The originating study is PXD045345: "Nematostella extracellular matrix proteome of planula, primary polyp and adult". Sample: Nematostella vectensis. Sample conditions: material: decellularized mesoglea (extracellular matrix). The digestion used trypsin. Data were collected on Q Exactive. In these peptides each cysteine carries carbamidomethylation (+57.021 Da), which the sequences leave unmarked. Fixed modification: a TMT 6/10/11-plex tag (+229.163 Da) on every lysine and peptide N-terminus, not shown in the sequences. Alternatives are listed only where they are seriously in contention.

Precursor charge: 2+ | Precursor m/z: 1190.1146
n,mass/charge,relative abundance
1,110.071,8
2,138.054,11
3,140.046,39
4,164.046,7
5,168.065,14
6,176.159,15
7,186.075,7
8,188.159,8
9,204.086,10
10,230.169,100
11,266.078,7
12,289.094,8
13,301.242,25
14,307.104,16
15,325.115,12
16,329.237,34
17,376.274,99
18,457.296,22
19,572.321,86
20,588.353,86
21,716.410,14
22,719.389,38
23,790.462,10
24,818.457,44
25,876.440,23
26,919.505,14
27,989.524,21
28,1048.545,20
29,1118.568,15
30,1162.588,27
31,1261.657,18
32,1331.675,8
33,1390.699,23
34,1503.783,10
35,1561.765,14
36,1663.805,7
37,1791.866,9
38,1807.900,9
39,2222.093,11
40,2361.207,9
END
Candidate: VQDFVTENVELCQPDK - 99%
Modified residues: only the fixed ones
Molecular formula: C98[13C]8H169N23[15N]2O34S
Mass error: -2.0 ppm
Explained intensity: 82%
Protein match: phosphoenolpyruvate carboxykinase (GTP) (NEMVEDRAFT_v1g103590, A7S418)
Residues: 20-35
Taxon: Nematostella vectensis
Precursor neutral mass: 2378.215 Da
Order not fixed by the main ion series: P14-D15
Identified fragments: y1 = 376.274, y3 = 588.353, y4 = 716.410, y5 = 876.440, y6 = 989.524, y7 = 1118.568, y9 = 1331.675, y11 = 1561.765, y13 = 1807.900, b1 = 329.237, b2 = 457.296, b3 = 572.321, b4 = 719.389, b5 = 818.457, b6 = 919.505, b7 = 1048.545, b8 = 1162.588, b9 = 1261.657, b10 = 1390.699, b11 = 1503.783, b12 = 1663.805, b13 = 1791.866, a1 = 301.242, a5 = 790.462, int CQ = 289.094, intact tag = 230.169